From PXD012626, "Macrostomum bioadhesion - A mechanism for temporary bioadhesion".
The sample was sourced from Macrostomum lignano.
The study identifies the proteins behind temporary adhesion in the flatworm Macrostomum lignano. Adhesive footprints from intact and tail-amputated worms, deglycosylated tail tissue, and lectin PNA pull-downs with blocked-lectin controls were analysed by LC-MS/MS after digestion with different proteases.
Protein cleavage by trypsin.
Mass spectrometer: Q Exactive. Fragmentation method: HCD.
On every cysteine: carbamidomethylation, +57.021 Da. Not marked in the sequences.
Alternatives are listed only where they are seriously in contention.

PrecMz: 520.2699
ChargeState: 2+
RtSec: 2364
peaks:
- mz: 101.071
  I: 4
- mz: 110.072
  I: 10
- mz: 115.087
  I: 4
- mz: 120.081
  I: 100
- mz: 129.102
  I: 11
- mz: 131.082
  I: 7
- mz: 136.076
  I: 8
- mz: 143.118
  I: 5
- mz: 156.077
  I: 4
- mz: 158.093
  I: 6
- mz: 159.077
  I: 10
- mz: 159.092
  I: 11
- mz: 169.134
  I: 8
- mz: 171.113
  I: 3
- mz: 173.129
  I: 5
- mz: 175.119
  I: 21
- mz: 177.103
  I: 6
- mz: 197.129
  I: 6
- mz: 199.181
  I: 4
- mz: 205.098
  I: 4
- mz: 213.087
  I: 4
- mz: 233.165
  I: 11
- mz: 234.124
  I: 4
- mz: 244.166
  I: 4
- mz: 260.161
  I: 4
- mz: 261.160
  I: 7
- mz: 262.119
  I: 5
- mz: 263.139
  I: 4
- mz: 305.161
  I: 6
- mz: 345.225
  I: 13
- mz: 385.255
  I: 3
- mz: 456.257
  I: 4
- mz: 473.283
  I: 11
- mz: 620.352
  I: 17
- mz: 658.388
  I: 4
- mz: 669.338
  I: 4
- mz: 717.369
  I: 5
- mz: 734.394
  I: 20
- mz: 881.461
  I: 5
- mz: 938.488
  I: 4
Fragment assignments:
y1 +R 175.119
y3 +GL 345.225
y4 +Q 473.283
y5 +F 620.352
y6 +N 734.394
y7 +F 881.461
y8 +G 938.488
b2 +TG 159.077
y1-NH3 158.093
y4-NH3 456.257
y6-NH3 717.369
a2 131.082
int GL-CO 143.118
int GL 171.113
int GF-CO 177.103
int GF 205.098
int FN-CO 234.124
int FN 262.119
imm Q 101.071
imm F 120.081
Peptide call: TGFNFQGLR
How sure: 99%
Elemental formula: C47H70N14O13; Calculated monoisotopic mass: 1038.5247 Da; Explained intensity: 68%; Cleavages seen: 7 of 8; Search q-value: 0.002; Cleavage: one end was not made by the enzyme; Stretches of unproven order: G7-L8